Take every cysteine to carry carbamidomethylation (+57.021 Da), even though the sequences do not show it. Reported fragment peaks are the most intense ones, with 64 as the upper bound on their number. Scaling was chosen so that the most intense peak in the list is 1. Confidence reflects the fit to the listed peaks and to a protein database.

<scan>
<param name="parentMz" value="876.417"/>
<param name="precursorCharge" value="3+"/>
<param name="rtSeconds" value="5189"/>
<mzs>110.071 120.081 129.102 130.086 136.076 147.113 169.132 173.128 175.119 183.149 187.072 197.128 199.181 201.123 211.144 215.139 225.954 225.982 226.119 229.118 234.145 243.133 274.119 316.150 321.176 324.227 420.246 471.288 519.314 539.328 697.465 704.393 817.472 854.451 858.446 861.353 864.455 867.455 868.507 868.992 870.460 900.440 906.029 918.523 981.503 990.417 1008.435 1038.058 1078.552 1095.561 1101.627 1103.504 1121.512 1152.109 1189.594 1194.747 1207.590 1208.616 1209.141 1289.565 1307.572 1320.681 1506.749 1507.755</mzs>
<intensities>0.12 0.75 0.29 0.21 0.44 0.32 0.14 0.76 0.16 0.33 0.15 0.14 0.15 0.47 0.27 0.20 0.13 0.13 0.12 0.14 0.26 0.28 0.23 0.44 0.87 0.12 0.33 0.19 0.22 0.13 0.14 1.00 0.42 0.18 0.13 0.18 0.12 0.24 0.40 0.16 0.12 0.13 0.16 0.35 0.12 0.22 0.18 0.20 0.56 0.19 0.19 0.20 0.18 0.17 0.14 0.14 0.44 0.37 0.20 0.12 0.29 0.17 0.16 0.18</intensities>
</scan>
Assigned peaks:
704.393 → y7
321.176 → y3
173.128 → a2
120.081 → imm F
1078.552 → y10
201.123 → b2
316.150 → b3
1207.590 → y11
817.472 → y8
918.523 → y9
420.246 → y4
147.113 → y1
1307.572 → b12
129.102 → y1-H2O
243.133 → internal EL
234.145 → y2
519.314 → y5
990.417 → b9-H2O
130.086 → y1-NH3
215.139 → internal TL
1103.504 → b10-H2O
1507.755 → y14 M+1
1121.512 → b10
861.353 → b8
1320.681 → y12
1506.749 → y14
187.072 → internal GE
197.128 → internal TL-H2O
1189.594 → y11-H2O
229.118 → internal DL
1289.565 → b12-H2O
Candidate peptides:
1. TVDLSDDDFLGELECTLGQVVSSK | 0.99
Chemical formula: C111H179N27O44S; Calculated mass: 2626.2320 Da; Intensity explained: 63%; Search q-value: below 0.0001; Residues the ladder does not order: T1-V2, L4-D8, F9-L10, G11-E12, G18-Q19

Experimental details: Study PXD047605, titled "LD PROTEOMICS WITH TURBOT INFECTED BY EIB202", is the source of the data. Sample: Scophthalmus maximus. Experimental condition: material: liver lipid droplets; time: 48 hours post-injection; treatment: PBS injection (control). The proteins had been digested by trypsin. Spectra were acquired by HCD fragmentation; the instrument was Q Exactive HF.